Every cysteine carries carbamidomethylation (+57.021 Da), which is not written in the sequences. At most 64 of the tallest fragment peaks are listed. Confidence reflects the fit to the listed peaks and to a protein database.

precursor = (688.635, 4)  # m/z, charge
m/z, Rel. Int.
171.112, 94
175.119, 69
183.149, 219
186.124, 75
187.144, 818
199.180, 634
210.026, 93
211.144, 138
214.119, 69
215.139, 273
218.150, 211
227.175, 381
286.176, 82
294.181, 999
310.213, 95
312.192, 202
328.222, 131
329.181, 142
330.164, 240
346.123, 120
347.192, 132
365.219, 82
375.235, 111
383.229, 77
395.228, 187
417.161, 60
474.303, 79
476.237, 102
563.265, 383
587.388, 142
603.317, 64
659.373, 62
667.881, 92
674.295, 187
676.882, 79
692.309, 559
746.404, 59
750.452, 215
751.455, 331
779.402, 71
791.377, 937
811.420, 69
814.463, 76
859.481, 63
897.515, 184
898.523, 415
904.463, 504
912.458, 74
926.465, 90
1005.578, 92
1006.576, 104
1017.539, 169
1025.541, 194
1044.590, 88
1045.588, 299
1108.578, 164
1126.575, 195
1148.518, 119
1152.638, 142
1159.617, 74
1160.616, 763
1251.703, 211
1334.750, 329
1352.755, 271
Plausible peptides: {"ILTLAVEHQFVTPLTALLVESEEAK": "firm, 99%"}
PTMs: none
Formula: C126H207N29O39
Calculated monoisotopic mass: 2750.5106 Da
Cleavages seen: 14 of 24
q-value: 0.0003
Matched peaks:
int. AV: 171.112
int. PL-CO: 183.149
a2+: 199.180
int. PL: 211.144
y2+: 218.150
b2+: 227.175
int. TLA: 286.176
int. TPL-H2O: 294.181
b3-H2O+: 310.213
int. TPL: 312.192
b3+: 328.222
y3-H2O+: 329.181
y3-NH3+: 330.164
int. ESE: 346.123
y3+: 347.192
int. PLTA: 383.229
int. SEEA: 417.161
y4+: 476.237
y5+: 563.265
b12-H2O++: 667.881
y6-H2O+: 674.295
b12++: 676.882
y6+: 692.309
y7+: 791.377
b16-NH3++: 859.481
y8+: 904.463
b9+: 1005.578
b9+ isotope: 1006.576
y9+: 1017.539
b10+: 1152.638
b11+: 1251.703
b12-H2O+: 1334.750
b12+: 1352.755
Probable second peptide in the scan: TLDFFYLVISR [z=2] - y1+ 175.119, b2+ 215.139, y3+ 375.235, y4+ 474.303, y5+ 587.388, y6+ 750.452, y7+ 897.515, y8+ 1044.590, y9+ 1159.617

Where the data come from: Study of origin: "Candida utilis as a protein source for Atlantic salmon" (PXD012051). The sample was obtained from Salmo salar. Sample details: material: blood plasma. Digestion: trypsin. Instrument: Q Exactive.